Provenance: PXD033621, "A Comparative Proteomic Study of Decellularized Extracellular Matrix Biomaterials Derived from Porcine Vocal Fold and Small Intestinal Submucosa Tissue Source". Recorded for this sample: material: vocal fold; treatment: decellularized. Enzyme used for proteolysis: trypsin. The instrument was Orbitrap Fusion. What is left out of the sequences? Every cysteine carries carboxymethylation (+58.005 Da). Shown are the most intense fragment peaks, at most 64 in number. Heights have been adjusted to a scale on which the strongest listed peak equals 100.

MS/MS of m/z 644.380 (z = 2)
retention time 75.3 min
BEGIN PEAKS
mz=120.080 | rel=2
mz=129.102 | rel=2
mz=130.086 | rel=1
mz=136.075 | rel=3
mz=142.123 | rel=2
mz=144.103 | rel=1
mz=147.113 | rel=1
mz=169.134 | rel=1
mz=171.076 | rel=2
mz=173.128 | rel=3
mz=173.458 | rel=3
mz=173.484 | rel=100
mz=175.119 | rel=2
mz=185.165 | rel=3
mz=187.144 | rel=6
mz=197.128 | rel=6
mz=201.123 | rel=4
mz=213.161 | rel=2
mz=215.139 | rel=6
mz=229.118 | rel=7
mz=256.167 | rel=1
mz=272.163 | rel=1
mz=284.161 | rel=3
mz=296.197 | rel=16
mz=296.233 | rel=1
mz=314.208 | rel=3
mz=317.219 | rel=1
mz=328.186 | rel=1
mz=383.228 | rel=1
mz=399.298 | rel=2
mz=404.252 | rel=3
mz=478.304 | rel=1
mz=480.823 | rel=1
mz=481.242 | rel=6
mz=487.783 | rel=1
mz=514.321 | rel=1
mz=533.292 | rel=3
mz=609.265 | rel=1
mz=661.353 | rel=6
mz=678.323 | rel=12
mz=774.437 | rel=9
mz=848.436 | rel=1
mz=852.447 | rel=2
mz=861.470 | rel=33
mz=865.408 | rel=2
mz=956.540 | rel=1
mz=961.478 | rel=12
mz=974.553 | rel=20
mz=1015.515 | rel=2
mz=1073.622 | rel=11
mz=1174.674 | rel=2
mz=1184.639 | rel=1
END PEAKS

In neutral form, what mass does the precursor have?
The m/z less the proton mass (1.00728), all multiplied by 2, is 1286.745 Da.

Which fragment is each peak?
147.113	y1 +K
317.219	y3 +GL
404.252	y4 +S
533.292	y5 +E
661.353	y6 +Q
774.437	y7 +L
861.470	y8 +S
974.553	y9 +L
487.783	y9(2+)
1073.622	y10 +V
1174.674	y11 +T
215.139	b2 +LT
314.208	b3 +V
514.321	b5 +LS
129.102	y1-H2O
130.086	y1-NH3
956.540	y9-H2O
197.128	b2-H2O
296.197	b3-H2O
187.144	a2
173.128	int. TV-CO
185.165	int. VL-CO
201.123	int. TV
213.161	int. VL

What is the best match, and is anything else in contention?
LTVLSLQESGLK, 0.99

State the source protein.
Filamin-B isoform 2 (A0A480YXA1), residues 2338 to 2349; number of other genes with the same peptide: 3.